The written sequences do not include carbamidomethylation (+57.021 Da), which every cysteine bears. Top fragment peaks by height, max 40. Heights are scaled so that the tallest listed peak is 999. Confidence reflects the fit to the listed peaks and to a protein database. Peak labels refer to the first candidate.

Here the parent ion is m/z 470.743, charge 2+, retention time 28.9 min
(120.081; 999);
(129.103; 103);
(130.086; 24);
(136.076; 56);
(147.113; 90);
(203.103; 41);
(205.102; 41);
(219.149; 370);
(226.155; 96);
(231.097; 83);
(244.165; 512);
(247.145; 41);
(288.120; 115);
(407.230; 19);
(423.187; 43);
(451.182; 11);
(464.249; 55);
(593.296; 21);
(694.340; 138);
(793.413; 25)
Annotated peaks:
120.081: immonium F
129.103: y1-H2O
130.086: y1-NH3
136.076: immonium Y
147.113: y1
203.103: int TE-CO
219.149: a2
226.155: y2-H2O
231.097: int TE
244.165: y2
247.145: b2
288.120: int TEG
407.230: y3
451.182: int TEGY
464.249: y4
593.296: y5
694.340: y6
793.413: y7
Candidate peptides:
* FVTEGYPK 0.99
Molecular formula: C45H65N9O13
Bonds covered: 7 of 7
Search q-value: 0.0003
Protein match: Flagellar filament outer layer protein FlaA (TPE_2527, S6A958)
Observed mass: 939.471 Da

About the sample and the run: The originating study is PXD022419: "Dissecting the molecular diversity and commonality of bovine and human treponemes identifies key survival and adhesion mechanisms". Proteolysis was carried out with trypsin. Mass spectrometer used: Q Exactive.